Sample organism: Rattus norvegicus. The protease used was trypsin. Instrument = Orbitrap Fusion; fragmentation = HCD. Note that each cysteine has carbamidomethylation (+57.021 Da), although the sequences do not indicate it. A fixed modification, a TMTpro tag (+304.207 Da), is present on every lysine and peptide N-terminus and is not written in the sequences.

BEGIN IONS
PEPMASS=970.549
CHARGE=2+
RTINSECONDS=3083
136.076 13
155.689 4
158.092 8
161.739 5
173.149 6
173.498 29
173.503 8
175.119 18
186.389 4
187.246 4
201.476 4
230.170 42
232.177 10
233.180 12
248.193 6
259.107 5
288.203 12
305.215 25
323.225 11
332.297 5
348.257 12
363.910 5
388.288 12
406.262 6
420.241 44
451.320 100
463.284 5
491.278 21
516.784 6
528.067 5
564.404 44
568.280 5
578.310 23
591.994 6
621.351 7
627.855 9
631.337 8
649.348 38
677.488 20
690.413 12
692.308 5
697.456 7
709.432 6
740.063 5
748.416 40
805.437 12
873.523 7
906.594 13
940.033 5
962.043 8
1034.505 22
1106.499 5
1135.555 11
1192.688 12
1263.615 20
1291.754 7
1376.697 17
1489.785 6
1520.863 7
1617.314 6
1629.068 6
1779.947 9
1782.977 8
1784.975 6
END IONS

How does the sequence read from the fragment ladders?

Taking the precursor at m/z 970.549 with its charge of 2+, we get a neutral mass of 1939.083 Da.

The y series goes from the C-terminus, and its starting value is water plus a proton (19.018):
y1 451.320: +432.302 = K(+304.21)
y2 564.404: +113.084 = L/I
y3 677.488: +113.084 = L/I
y5 906.594: +229.106 = a gap that may be Q + T (this step gives no order)
y(n) 1192.688: +286.094 = a gap that this step does not resolve
y(n) 1291.754: +99.066 = V
y(n) 1520.863: +229.109 = a gap that may be Q + T (this step gives no order)
Delta (MH+ - last y): 419.23 = D with the terminal +304.21

b ladder (N-terminus first), start = proton (1.007):
b1 420.241: +419.234 = D with the terminal +304.21
b2 491.278: +71.037 = A
b3 578.310: +87.032 = S
b4 649.348: +71.038 = A
b5 748.416: +99.068 = V
b6 805.437: +57.021 = G
b8 1034.505: +229.068 = a gap that may be D + N (this step gives no order)
b9 1135.555: +101.050 = T
b10 1263.615: +128.060 = Q
b11 1376.697: +113.082 = L/I
b12 1489.785: +113.088 = L/I
From the final b ion to the whole peptide (MH+ minus water): 432.30 = K(+304.21)

Putting the steps together: DASAVG[229.068]TQLLK. This is not a full sequence. L is written for L/I.

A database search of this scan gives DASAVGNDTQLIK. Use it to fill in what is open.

ND weighs 229.070, for the gap of 229.068.
Whole peptide: calculated 1939.087 Da, measured 1939.083.

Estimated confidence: secure
Marked peaks: y1 (451.320); y2 (564.404); y3 (677.488); y5 (906.594); y8 (1192.688); y9 (1291.754); y12 (1520.863); b1 (420.241); b2 (491.278); b3 (578.310); b4 (649.348); b5 (748.416); b6 (805.437); b8 (1034.505); b9 (1135.555); b10 (1263.615); b11 (1376.697); b12 (1489.785); b4-H2O (631.337); a2 (463.284); a4 (621.351); parent-NH3^2 (962.043); whole tag (305.215)